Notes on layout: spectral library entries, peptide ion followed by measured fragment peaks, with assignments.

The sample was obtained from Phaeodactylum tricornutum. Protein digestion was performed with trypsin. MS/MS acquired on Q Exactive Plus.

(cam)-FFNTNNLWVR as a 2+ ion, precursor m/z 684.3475
101.071	3	?
102.055	2	?
110.071	2	?
115.086	2	?
120.081	38	imm. F
129.102	7	?
130.065	1	?
130.086	2	?
132.081	17	?
136.076	7	?
143.118	2	?
147.113	4	?
157.133	2	?
158.092	2	y1-NH3
159.076	5	?
159.091	3	imm. W
173.128	2	?
175.119	19	y1
177.102	100	a1
185.128	2	?
185.165	2	?
186.123	2	?
187.071	4	?
201.123	3	?
204.134	3	?
216.097	3	int NT
219.149	2	?
226.118	3	?
228.134	3	int NL
229.117	2	?
235.107	2	?
244.091	2	?
244.165	5	?
249.133	1	?
251.154	3	?
274.187	5	y2
279.149	12	?
307.143	3	?
317.218	3	?
324.170	36	a2
339.204	2	?
350.139	2	?
352.164	4	b2
359.120	2	?
421.185	2	?
443.236	3	y3-NH3
452.263	1	?
460.266	7	y3
466.208	2	b3
480.258	2	?
535.287	1	?
544.350	2	?
557.267	2	?
573.352	3	y4
687.395	3	y5
782.485	3	?
801.437	8	y6
863.461	2	?
902.484	12	y7
998.520	2	y8-H2O
999.499	10	y8-NH3
1016.526	34	y8
1146.579	3	y9-NH3
1163.595	10	y9
How sure: 85%

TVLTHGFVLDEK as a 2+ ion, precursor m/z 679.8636
101.071	32	?
102.055	25	imm. E
110.071	64	imm. H
120.081	57	imm. F
129.102	100	y1-H2O
130.086	31	y1-NH3
133.043	17	?
136.075	55	?
143.118	95	?
145.097	11	?
147.113	49	y1
155.081	10	?
159.077	11	?
159.113	9	?
165.102	9	?
171.113	26	?
173.128	57	a2
175.119	45	?
183.112	10	b2-H2O
183.149	10	?
185.165	11	?
187.108	14	?
193.097	18	?
197.128	12	?
199.107	13	?
201.123	55	b2
212.103	10	?
215.139	26	?
227.102	10	?
237.123	27	?
240.134	14	?
242.186	46	?
258.145	32	y2-H2O
260.087	11	?
265.119	10	?
266.161	18	?
270.182	10	?
276.156	21	y2
284.171	32	?
286.139	26	?
313.151	13	?
314.207	9	b3
341.146	21	?
355.161	17	?
373.172	13	y3-H2O
380.145	12	?
426.234	10	?
444.246	14	?
472.744	15	y8^2
488.262	15	?
542.269	13	?
563.298	11	?
575.292	31	?
580.308	10	?
688.378	32	?
781.400	12	?
787.449	23	?
807.428	18	y7
888.492	72	?
944.473	10	y8
987.545	10	?
1045.521	10	y9
1089.538	12	?
1246.642	14	?
How sure: 90%